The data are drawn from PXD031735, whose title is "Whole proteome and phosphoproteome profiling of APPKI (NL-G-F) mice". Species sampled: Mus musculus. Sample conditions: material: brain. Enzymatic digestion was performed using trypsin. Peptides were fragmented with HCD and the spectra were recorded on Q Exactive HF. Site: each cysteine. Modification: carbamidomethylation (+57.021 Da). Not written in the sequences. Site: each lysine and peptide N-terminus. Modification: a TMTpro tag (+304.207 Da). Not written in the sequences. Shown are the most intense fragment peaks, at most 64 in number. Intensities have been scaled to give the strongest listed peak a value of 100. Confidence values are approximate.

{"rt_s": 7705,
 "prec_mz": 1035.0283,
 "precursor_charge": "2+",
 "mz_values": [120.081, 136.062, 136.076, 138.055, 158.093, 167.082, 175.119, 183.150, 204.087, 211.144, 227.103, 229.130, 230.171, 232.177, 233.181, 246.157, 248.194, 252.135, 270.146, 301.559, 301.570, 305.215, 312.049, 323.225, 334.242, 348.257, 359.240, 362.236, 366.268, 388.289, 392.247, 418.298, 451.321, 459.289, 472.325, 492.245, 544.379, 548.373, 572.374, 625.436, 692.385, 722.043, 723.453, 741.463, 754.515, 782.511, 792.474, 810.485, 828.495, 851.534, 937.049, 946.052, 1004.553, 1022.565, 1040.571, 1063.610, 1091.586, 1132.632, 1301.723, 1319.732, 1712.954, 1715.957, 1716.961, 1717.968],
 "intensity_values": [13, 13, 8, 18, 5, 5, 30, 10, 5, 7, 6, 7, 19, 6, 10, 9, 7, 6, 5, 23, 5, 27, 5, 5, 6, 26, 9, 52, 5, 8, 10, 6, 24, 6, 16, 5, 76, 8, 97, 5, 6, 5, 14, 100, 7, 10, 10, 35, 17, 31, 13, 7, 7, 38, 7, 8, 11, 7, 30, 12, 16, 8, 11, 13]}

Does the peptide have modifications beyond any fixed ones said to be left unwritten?
Yes, specifically phosphorylation on S6 and phosphorylation on S9.

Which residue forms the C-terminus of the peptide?
It is arginine (R).

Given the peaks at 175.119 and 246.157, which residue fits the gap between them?
The distance between the peaks is 71.038, which fits the residue mass of alanine (A), 71.037.

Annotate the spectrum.
175.119 is y1+; 246.157 is y2+; 359.240 is y3+; 472.325 is y4+; 741.463 is y7+; 362.236 is b1+; 459.289 is b2+; 572.374 is b3+; 782.511 is b5+; 158.093 is y1-NH3+; 229.130 is y2-NH3+; 723.453 is y7-H2O+; 810.485 is y8-H3PO4+; 1022.565 is y10-H3PO4+; 851.534 is b6-H3PO4+; 1063.610 is b8-H3PO4+; 334.242 is a1+; 544.379 is a3+; 754.515 is a5+; 183.150 is int PL-CO; 211.144 is int PL; 252.135 is int PAT-H2O; 270.146 is int PAT; 305.215 is intact tag

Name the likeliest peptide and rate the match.
1) GPLPLS[+79.9663]PDS[+79.9663]PATLLAR: very likely

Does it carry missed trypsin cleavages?
No.

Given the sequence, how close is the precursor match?
The m/z calculates to 1035.0239, so the error is +4.3 ppm.

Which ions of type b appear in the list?
b1, b2, b3 and b5.

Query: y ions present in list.
y1, y2, y3, y4 and y7.